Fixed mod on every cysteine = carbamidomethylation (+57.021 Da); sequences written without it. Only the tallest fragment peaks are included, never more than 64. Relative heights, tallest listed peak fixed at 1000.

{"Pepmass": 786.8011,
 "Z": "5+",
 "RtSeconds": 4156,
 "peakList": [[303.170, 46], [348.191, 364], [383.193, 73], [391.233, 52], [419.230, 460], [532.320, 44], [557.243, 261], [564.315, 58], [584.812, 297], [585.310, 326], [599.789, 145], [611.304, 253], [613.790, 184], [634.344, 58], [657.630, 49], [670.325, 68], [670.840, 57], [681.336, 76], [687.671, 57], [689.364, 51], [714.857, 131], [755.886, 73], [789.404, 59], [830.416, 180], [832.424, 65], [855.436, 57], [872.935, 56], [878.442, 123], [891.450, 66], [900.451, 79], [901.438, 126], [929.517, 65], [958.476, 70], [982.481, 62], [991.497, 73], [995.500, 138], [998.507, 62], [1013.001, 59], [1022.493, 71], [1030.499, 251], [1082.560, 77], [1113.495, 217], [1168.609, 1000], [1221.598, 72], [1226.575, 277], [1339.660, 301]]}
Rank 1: ALYAIPGLDYVSHEDILPYTSTDQVPIQHELFER
Match probability: 0.90
Modifications: none
Elemental formula: C180H269N43O56
Theoretical neutral mass: 3928.9523 Da
Precursor error: +4.3 ppm
Intensity explained: 47%
Cleavages seen: 9 of 33
Protein: Polymerase delta-interacting protein 2 (POLDIP2, Q9Y2S7)
Protein positions: 166-199
Neutral mass: 3928.969 Da
Peak identities: {"y4": 564.315, "y6": 830.416, "y7": 958.476, "y9": 1168.609, "y9 2+": 584.812, "y10 2+": 634.344, "y12 2+": 755.886, "y15 2+": 900.451, "b3": 348.191, "b4": 419.230, "y11-H2O 2+": 689.364, "y15-H2O 2+": 891.450, "a4": 391.233, "internal PGLD": 383.193, "y9 2+ M+1": 585.310}

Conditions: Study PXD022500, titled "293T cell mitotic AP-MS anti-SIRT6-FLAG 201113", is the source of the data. Taxon: Homo sapiens. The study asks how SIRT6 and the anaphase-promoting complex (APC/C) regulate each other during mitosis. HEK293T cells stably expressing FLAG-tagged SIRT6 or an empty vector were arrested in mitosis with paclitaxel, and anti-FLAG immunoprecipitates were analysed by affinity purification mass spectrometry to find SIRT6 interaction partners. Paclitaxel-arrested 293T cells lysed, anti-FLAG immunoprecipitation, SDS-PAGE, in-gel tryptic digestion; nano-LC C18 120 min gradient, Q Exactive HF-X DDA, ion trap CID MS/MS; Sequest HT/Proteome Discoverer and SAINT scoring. Sample details: strain: HEK293T; material: cells; treatment: paclitaxel (mitotic arrest); time: mitosis; medium: DMEM with 10% fetal bovine serum; extract: anti-FLAG immunoprecipitation, in-gel digest. Protease for the digest: trypsin. How were the ions fragmented? By HCD.